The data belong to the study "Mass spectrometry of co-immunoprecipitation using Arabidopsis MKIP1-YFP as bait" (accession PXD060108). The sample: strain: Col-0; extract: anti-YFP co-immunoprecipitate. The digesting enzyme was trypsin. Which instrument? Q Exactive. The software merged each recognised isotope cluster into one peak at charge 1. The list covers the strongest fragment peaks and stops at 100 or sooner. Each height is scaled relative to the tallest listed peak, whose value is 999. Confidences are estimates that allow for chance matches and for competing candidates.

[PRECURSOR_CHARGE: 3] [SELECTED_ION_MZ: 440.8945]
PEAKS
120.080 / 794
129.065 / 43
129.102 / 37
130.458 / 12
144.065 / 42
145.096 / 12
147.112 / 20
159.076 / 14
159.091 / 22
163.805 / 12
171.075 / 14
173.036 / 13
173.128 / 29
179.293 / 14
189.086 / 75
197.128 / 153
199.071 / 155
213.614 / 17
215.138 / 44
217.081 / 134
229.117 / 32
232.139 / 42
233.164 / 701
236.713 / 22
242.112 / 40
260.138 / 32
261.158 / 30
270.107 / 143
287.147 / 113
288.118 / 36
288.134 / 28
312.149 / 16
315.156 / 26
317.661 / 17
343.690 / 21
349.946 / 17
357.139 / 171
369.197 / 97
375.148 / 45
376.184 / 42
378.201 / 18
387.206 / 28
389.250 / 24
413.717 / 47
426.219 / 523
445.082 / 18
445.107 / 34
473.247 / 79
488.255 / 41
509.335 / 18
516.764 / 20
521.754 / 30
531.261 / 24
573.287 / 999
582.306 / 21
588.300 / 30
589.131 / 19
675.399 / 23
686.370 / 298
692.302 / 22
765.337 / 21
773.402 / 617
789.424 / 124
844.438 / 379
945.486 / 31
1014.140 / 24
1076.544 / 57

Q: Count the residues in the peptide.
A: Length: 12 residues.

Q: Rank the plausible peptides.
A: FIDTASIFGHGR, probability 99%

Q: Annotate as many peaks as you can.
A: 120.080 imm F; 159.076 int(AS); 189.086 int(DT-CO); 199.071 int(DT-H2O); 213.614 y4 2+; 217.081 int(DT); 229.117 int(ID); 232.139 y2; 233.164 a2; 261.158 b2; 270.107 int(DTA-H2O); 287.147 y5 2+; 288.118 int(DTA); 343.690 y6 2+; 369.197 y3; 375.148 int(DTAS); 376.184 b3; 378.201 y7-H2O 2+; 387.206 y7 2+; 413.717 y8-H2O 2+; 426.219 y4; 473.247 y9 2+; 521.754 y10-H2O 2+; 573.287 y5; 686.370 y6; 773.402 y7; 844.438 y8; 945.486 y9

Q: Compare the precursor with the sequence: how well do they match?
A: The theoretical value, m/z 440.8947, yields a relative error of -0.4 ppm.

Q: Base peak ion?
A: Assignment for m/z 573.287: y5, i.e. the last 5 residues (FGHGR), charge 1+.